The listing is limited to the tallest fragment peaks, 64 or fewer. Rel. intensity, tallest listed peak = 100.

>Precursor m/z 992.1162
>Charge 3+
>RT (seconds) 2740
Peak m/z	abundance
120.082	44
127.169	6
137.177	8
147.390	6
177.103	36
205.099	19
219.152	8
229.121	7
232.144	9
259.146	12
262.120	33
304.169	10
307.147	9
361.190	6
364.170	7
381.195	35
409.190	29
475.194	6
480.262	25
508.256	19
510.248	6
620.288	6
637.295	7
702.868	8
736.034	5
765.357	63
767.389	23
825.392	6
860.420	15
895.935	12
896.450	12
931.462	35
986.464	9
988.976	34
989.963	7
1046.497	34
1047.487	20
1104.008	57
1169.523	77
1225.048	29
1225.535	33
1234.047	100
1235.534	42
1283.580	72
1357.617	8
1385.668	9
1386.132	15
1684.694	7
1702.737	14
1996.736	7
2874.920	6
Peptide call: GFGFVEMDDDAAADEAIRALDGAEFEGR
How sure: 99%
PTMs: none; Mass error: +6.1 ppm; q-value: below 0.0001; Source protein: RNA-binding protein (C3Y92_04425, A0A4P6HHP0); Residues: 45-72
Peaks accounted for: y2 232.144 | y7 765.357 | y13 2+ 702.868 | y14 2+ 767.389 | y16 2+ 860.420 | y17 2+ 895.935 | y18 2+ 931.462 | y19 2+ 988.976 | y20 2+ 1046.497 | y21 2+ 1104.008 | y24 2+ 1283.580 | b2 205.099 | b3 262.120 | b4 409.190 | b5 508.256 | b6 637.295 | b23 2+ 1169.523 | b24 2+ 1234.047 | y10-NH3 1047.487 | b24-H2O 2+ 1225.048 | b24-NH3 2+ 1225.535 | a2 177.103 | a4 381.195 | a5 480.262 | internal VE 229.121 | internal GFV 304.169 | imm. F 120.082

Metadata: Recorded for this sample: material: cells; genotype: wild type; treatment: electron donor: ethanol; dose: 20 mM; medium: sulfate basal medium with cobalt and vitamin B12; time: mid-exponential phase. Protease used: trypsin. Setup: Orbitrap Exploris 480, HCD.